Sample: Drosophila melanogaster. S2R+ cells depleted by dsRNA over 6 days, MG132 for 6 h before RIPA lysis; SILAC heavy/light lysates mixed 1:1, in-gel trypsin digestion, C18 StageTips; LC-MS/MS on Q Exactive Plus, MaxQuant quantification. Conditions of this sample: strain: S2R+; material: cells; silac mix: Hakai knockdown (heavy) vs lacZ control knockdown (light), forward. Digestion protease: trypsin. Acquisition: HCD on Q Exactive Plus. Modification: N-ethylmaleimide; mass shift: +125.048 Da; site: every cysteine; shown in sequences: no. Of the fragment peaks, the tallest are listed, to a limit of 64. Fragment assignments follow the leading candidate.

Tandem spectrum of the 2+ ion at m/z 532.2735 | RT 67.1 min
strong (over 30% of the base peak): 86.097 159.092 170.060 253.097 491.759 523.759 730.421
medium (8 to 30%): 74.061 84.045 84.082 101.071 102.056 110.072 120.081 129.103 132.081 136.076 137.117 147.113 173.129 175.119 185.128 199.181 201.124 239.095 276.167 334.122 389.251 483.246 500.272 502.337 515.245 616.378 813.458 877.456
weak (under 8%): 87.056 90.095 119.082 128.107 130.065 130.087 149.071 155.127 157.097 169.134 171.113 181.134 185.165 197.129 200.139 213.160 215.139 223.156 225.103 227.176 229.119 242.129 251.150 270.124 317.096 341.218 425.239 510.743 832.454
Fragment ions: 74.061 is imm. T, 86.097 is imm. L/I, 87.056 is imm. N, 159.092 is imm. W, 175.119 is y(1), 270.124 is b(2)-64, 276.167 is y(2), 334.122 is b(2), 341.218 is internal NLL, 389.251 is y(3), 500.272 is precursor-64^2+, 502.337 is y(4), 523.759 is precursor-17^2+, 616.378 is y(5), 730.421 is y(6), 813.458 is y(7)-64, 877.456 is y(7)
Matches:
* WM[+15.9949]NNLLTR [very strong, 99%]
Elemental formula: C46H74N14O13S; Calculated monoisotopic mass: 1062.5280 Da; Share of listed intensity explained: 45%; Backbone bonds with an ion: 7 of 7; Source protein: LD44506p (Tbc1d22, Q95RC5); Location: 448-455; Organism: Drosophila melanogaster; Precursor neutral mass: 1062.532 Da; Order taken from the database: none